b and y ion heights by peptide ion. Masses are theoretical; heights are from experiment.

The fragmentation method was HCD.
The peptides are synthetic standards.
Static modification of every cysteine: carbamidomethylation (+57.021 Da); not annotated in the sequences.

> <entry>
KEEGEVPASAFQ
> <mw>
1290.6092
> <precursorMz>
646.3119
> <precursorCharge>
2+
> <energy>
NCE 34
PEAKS
147.076 ... 394 y1
258.145 ... 70 b2
294.145 ... 150 y2
385.190 ... 123 b7++
387.187 ... 79 b3
420.709 ... 35 b8++
444.209 ... 15 b4
452.214 ... 15 y4
464.225 ... 47 b9++
573.251 ... 162 b5
620.304 ... 122 y6
672.320 ... 999 b6
769.373 ... 22 b7
840.410 ... 167 b8
927.442 ... 175 b9
998.479 ... 716 b10
1145.547 ... 113 b11

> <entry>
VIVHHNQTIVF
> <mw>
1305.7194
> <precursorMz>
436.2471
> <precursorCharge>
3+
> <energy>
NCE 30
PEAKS
166.086 ... 999 y1
213.160 ... 153 b2
265.155 ... 104 y2
414.727 ... 343 b7++
465.251 ... 460 b8++
521.793 ... 61 b9++
571.327 ... 35 b10++
700.389 ... 41 b6
929.495 ... 94 b8
1042.579 ... 50 b9

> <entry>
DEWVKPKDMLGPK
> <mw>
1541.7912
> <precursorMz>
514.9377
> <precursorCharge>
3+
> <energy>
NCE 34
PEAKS
147.113 ... 384 y1
244.166 ... 206 y2
245.077 ... 512 b2
301.187 ... 258 y3
394.720 ... 22 y7++
414.271 ... 115 y4
431.156 ... 134 b3
443.247 ... 506 y8++
507.294 ... 839 y9++
530.225 ... 20 b4
545.312 ... 142 y5
556.828 ... 428 y10++
649.868 ... 999 y11++
660.339 ... 201 y6
714.389 ... 66 y12++
788.433 ... 78 y7
885.486 ... 876 y8
1013.581 ... 127 y9
1112.650 ... 18 y10

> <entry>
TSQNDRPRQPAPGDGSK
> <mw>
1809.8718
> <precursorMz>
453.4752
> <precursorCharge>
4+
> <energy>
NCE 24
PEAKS
147.113 ... 17 y1
189.087 ... 98 b2
234.145 ... 6 y2
280.637 ... 175 y6++
291.166 ... 70 y3
351.662 ... 4 b6++
361.848 ... 48 b9+++
394.199 ... 40 b10+++
406.193 ... 32 y4
417.878 ... 366 b11+++
422.562 ... 15 y12+++
428.712 ... 6 y9++
460.904 ... 10 y13+++
463.215 ... 65 y5
469.236 ... 7 b13+++
478.239 ... 4 b8++
498.918 ... 77 y14+++
507.578 ... 10 b14+++
541.605 ... 744 y15+++
542.268 ... 620 b9++
555.289 ... 17 y11++
555.596 ... 5 b16+++
560.267 ... 589 y6
570.615 ... 999 y16+++
626.313 ... 217 b11++
631.305 ... 8 y7
633.339 ... 17 y12++
703.350 ... 7 b13++
728.357 ... 4 y8
760.864 ... 4 b14++
789.374 ... 10 b15++

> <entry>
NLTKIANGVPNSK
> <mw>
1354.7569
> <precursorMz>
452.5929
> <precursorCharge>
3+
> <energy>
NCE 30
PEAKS
147.113 ... 307 y1
223.124 ... 156 y4++
228.134 ... 107 b2
234.145 ... 122 y2
329.182 ... 64 b3
348.188 ... 52 y3
445.241 ... 999 y4
514.298 ... 72 y10++
544.309 ... 83 y5
564.822 ... 87 y11++
601.330 ... 145 y6
605.333 ... 42 b12++
786.410 ... 63 y8

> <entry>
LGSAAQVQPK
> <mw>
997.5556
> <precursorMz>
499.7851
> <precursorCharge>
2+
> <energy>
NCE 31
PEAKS
147.113 ... 304 y1
171.113 ... 574 b2
244.166 ... 770 y2
258.145 ... 337 b3
329.182 ... 123 b4
335.698 ... 97 y6++
372.224 ... 247 y3
400.219 ... 93 b5
414.732 ... 67 y8++
471.293 ... 330 y4
528.278 ... 99 b6
599.351 ... 556 y5
670.388 ... 939 y6
741.425 ... 448 y7
828.457 ... 516 y8
885.479 ... 999 y9

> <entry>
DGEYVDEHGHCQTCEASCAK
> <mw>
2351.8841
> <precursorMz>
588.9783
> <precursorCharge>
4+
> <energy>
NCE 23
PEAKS
147.113 ... 9 y1
173.056 ... 164 b2
233.110 ... 11 y4++
268.628 ... 12 y5++
302.098 ... 173 b3
378.181 ... 10 y3
413.165 ... 12 y7++
463.689 ... 19 y8++
465.162 ... 14 b4
465.213 ... 131 y4
510.197 ... 12 b13+++
515.871 ... 30 y13+++
536.250 ... 167 y5
558.885 ... 76 y14+++
564.230 ... 25 b5
570.223 ... 29 b10++
597.228 ... 95 y15+++
606.555 ... 25 b15+++
607.734 ... 11 y10++
630.251 ... 309 y16+++
665.292 ... 138 y6
679.257 ... 71 b6
684.605 ... 999 y17+++
727.619 ... 314 y18+++
746.626 ... 121 y19+++
764.792 ... 28 b13++
773.303 ... 35 y13++
825.323 ... 54 y7
895.338 ... 34 y15++
909.328 ... 35 b15++
926.371 ... 21 y8
944.872 ... 13 y16++
945.358 ... 13 b8

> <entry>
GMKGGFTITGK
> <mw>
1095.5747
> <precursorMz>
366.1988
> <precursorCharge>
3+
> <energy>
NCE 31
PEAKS
147.113 ... 365 y1
189.069 ... 33 b2
204.134 ... 620 y2
305.182 ... 999 y3
317.164 ... 81 b3
374.186 ... 58 b4
418.266 ... 269 y4
431.207 ... 89 b5
447.231 ... 13 b9++
519.314 ... 106 y5
578.276 ... 216 b6
679.323 ... 87 b7
780.425 ... 36 y8

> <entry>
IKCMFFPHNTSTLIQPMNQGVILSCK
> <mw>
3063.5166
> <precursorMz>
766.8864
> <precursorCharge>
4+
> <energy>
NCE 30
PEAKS
147.113 ... 212 y1
242.186 ... 225 b2
307.143 ... 191 y2
394.175 ... 503 y3
402.217 ... 56 b3
414.201 ... 44 b6++
507.260 ... 516 y4
531.257 ... 52 b8++
620.344 ... 559 y5
623.818 ... 671 y11++
638.802 ... 50 b10++
680.326 ... 58 b5
732.842 ... 346 b12++
776.433 ... 658 y7
789.384 ... 999 b13++
827.394 ... 149 b6
845.926 ... 306 b14++
904.492 ... 198 y8
909.955 ... 391 b15++
958.482 ... 240 b16++
973.478 ... 68 b25+++
1018.535 ... 610 y9
1149.575 ... 75 y10
1246.628 ... 708 y11